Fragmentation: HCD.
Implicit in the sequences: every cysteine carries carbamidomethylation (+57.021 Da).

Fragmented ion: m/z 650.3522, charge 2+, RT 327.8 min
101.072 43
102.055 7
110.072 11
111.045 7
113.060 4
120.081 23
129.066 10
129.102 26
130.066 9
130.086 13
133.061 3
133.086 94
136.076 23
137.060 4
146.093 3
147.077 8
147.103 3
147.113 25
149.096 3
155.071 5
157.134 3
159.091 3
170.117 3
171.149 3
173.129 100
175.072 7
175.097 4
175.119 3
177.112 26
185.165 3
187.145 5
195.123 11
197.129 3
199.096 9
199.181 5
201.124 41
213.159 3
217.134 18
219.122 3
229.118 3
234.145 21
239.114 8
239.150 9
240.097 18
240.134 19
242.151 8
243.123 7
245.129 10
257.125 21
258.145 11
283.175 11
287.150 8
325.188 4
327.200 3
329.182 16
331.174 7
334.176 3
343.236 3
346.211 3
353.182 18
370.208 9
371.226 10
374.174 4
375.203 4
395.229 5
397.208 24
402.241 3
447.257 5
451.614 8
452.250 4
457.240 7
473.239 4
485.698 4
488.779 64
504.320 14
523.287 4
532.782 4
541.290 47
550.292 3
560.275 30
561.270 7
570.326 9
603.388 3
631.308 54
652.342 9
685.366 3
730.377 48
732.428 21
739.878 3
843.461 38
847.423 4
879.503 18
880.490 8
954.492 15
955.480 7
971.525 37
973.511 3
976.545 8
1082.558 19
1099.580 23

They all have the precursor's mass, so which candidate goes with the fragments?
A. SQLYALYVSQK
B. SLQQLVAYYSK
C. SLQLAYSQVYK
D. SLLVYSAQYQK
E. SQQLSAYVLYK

Option B. Count of matched b and y ions: 3 for A, 14 for B, 6 for C, 4 for D and 3 for E.

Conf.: 99%
Identified fragments:
101.072	Q immonium
129.102	y1-H2O
130.086	y1-NH3
136.076	Y immonium
147.113	y1
173.129	a2
185.165	internal-LV-CO
201.124	b2
213.159	internal-LV
234.145	y2
242.151	internal-LQ
257.125	internal-QQ
329.182	b3
334.176	internal-VAY
370.208	internal-LQQ
397.208	y3
447.257	internal-LVAY
457.240	b4
541.290	y9-H2O^2+
550.292	y9^2+
560.275	y4
570.326	b5
631.308	y5
730.377	y6
843.461	y7
954.492	y8-NH3
971.525	y8
1082.558	y9-NH3
1099.580	y9